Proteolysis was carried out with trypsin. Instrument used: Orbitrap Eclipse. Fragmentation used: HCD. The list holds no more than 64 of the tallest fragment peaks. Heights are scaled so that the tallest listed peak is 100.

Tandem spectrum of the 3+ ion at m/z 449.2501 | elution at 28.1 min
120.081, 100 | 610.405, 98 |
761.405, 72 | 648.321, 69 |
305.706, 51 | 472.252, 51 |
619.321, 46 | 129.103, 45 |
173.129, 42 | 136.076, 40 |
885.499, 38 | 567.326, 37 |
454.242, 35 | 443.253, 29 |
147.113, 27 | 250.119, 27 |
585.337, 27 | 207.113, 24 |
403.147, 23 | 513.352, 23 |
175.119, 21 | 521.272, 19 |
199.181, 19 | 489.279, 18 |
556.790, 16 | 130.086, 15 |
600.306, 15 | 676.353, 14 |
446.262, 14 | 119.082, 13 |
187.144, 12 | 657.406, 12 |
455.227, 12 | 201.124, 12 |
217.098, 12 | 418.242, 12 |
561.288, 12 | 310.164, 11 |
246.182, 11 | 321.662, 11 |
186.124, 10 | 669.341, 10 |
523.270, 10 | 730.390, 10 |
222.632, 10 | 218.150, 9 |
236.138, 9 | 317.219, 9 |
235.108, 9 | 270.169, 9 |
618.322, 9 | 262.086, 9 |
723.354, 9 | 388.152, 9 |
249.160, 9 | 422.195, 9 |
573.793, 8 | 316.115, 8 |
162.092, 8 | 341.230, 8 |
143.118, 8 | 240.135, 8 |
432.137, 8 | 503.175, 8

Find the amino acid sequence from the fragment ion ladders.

The precursor m/z of 449.2501 at charge 3+ translates to a neutral mass of 1344.728 Da.

y ladder, read from the C-terminal end, beginning with water plus a proton (19.018):
y1 147.113: +128.095 = K
y2 246.182: +99.069 = V
y3 317.219: +71.037 = A
y4 446.262: +129.043 = E
y5 561.288: +115.026 = D
y6 648.321: +87.033 = S
y7 761.405: +113.084 = L/I
How far from the last y ion to MH+? 584.33 = a gap that this step does not resolve

The b-ion series, read from the N-terminus, with a start of 1.007 (one proton):
b? 472.252: +471.245 = a gap that this step does not resolve
b? 585.337: +113.085 = L/I

Partial sequence: [471.245]LLSDEAVK. Leu and Ile weigh the same, so both are written L.

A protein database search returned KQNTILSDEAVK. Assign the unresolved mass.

471.245 Da is KQNT, whose residues add up to 471.244.
The whole peptide comes to 1344.725 Da, against 1344.728 measured.

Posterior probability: 99%
Fragment ions:
- y1, 147.11
- y2, 246.18
- y3, 317.22
- y4, 446.26
- y5, 561.29
- y6, 648.32
- y7, 761.41
- b4, 472.25
- b5, 585.34
- y1-H2O, 129.10
- y1-NH3, 130.09
- b2-NH3, 240.14
- b2-H2O++, 120.08
- b4-H2O, 454.24
- b4-NH3, 455.23
- b5-H2O, 567.33
- internal-DEA, 316.12
- internal-SDEA, 403.15
Likely interfering peptide: RLAPEYEAAATR (3+, m/z 449.91): y1 175.12, b3 341.23, y4 418.24, y5 489.28, y6 618.32, b6 730.39